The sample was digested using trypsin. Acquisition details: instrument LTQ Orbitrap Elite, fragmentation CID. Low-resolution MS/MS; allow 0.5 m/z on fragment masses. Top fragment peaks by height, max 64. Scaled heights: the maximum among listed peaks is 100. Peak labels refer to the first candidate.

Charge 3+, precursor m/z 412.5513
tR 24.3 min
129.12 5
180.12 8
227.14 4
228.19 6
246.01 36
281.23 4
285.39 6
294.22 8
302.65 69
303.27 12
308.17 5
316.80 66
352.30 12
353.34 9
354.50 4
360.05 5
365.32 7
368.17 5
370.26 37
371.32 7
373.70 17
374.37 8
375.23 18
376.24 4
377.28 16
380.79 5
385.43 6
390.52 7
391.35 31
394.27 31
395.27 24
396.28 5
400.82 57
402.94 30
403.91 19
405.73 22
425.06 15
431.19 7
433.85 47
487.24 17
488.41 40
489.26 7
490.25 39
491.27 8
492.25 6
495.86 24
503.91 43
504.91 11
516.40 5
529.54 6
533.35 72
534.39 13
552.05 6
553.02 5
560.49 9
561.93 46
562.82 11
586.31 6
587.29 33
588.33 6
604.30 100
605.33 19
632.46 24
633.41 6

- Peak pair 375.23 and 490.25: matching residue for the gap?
  The spacing of 115.02 matches aspartate (D), whose residue mass is 115.03.

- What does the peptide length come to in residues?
  It contains 10 residues.

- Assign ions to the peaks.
  - 228.19: y2-H2O
- 302.65: y5++
- 316.80: b5++
- 352.30: y6++ or b3-H2O
- 370.26: b3
- 371.32: b3 iso1
- 373.70: b6++
- 375.23: y3
- 376.24: y3 iso1
- 433.85: y7++
- 487.24: b8-NH3++ or b8-H2O++
- 490.25: y4
- 491.27: y4 iso1
- 495.86: b8++
- 533.35: b4
- 534.39: b4 iso1
- 586.31: y5-H2O
- 604.30: y5
- 605.33: y5 iso1
- 632.46: b5
- 633.41: b5 iso1

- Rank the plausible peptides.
  #1 KIQYVNDEAR [confident]

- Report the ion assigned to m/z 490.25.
  m/z 490.25 represents y4, namely the last 4 residues (DEAR), charge 1+.

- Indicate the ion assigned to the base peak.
  The m/z 604.30 peak is y5, meaning the last 5 residues (NDEAR), charge 1+.